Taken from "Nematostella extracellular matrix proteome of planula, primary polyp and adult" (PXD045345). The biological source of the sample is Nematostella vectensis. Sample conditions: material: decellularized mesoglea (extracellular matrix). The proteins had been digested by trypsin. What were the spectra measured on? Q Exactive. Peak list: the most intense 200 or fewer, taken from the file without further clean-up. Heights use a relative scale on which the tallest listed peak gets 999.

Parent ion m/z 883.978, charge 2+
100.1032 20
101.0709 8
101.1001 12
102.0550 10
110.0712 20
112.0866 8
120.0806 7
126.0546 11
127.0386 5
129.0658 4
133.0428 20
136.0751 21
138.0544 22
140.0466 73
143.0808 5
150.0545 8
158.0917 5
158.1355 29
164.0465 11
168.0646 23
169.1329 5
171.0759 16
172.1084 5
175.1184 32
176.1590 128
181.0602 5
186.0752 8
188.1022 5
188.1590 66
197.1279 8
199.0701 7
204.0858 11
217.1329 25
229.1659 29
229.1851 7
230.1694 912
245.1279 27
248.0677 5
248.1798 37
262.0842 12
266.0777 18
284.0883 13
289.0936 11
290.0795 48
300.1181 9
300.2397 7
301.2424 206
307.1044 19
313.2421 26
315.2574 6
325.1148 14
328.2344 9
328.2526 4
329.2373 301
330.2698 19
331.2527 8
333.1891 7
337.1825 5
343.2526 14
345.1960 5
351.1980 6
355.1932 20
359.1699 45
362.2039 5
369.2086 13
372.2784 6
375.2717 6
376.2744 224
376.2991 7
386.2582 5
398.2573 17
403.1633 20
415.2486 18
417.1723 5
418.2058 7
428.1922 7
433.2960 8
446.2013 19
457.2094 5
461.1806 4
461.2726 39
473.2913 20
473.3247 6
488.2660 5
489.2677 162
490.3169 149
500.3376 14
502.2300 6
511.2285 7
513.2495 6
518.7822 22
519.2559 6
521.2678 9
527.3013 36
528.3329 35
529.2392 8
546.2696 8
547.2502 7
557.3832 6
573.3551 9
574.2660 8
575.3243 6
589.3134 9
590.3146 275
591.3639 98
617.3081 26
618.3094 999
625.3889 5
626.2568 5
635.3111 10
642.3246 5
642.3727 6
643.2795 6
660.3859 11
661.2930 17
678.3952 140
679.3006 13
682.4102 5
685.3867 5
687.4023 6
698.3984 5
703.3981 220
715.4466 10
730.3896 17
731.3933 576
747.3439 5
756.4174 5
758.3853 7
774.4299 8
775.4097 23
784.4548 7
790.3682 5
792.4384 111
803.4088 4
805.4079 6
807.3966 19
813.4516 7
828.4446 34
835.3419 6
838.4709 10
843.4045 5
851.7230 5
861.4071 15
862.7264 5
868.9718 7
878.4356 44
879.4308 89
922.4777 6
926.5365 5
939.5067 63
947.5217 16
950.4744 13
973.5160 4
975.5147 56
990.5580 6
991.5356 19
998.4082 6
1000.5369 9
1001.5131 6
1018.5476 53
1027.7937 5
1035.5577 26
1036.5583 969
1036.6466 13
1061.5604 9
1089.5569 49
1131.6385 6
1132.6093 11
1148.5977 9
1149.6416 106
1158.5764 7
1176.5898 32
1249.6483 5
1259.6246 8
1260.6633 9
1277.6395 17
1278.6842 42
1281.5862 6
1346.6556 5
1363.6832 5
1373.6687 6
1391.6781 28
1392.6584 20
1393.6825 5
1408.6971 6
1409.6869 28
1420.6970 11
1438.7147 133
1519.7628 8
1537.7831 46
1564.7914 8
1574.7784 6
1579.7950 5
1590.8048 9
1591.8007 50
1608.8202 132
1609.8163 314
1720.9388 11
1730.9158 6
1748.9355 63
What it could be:
1. (+229.16)-VC(+57.02)EIPFNSTNK(+229.16) - 99%
Modifications: a TMT 6/10/11-plex tag on the N-terminus, carbamidomethylation on C2 and a TMT 6/10/11-plex tag on K11
Matched intensity: 73%
Bond coverage: 10 of 10
Protein match: Sodium/potassium-transporting ATPase subunit alpha (NEMVEDRAFT_v1g186331, A7S6M1)
Stretches of unproven order: none
Marked peaks:
m/z 376.2744: y1
m/z 490.3169: y2
m/z 591.3639: y3
m/z 678.3952: y4
m/z 792.4384: y5
m/z 939.5067: y6
m/z 1036.5583: y7
m/z 518.7822: y7²⁺
m/z 1149.6416: y8
m/z 575.3243: y8²⁺
m/z 1278.6842: y9
m/z 1438.7147: y10
m/z 329.2373: b1
m/z 489.2677: b2
m/z 618.3094: b3
m/z 731.3933: b4
m/z 828.4446: b5
m/z 975.5147: b6
m/z 1089.5569: b7
m/z 1176.5898: b8
m/z 1277.6395: b9
m/z 1391.6781: b10
m/z 473.2913: y2-NH3
m/z 573.3551: y3-H2O
m/z 660.3859: y4-H2O
m/z 774.4299: y5-H2O
m/z 775.4097: y5-NH3
m/z 922.4777: y6-NH3
m/z 1018.5476: y7-H2O
m/z 1131.6385: y8-H2O
m/z 1132.6093: y8-NH3
m/z 1260.6633: y9-H2O
m/z 1420.6970: y10-H2O
m/z 1158.5764: b8-H2O
m/z 1259.6246: b9-H2O
m/z 1373.6687: b10-H2O
m/z 301.2424: a1
m/z 461.2726: a2
m/z 590.3146: a3
m/z 703.3981: a4
m/z 947.5217: a6
m/z 1061.5604: a7
m/z 1148.5977: a8
m/z 1249.6483: a9
m/z 1363.6832: a10
m/z 217.1329: int. PF-CO
m/z 245.1279: int. PF
m/z 262.0842: int. C(+57.02)E-CO
m/z 290.0795: int. C(+57.02)E
m/z 359.1699: int. PFN
m/z 403.1633: int. C(+57.02)EI
m/z 417.1723: int. NSTN
m/z 446.2013: int. PFNS
m/z 547.2502: int. PFNST
m/z 661.2930: int. PFNSTN
m/z 102.0550: imm(E)
m/z 120.0806: imm(F)
m/z 133.0428: imm(C(cam))
m/z 230.1694: intact tag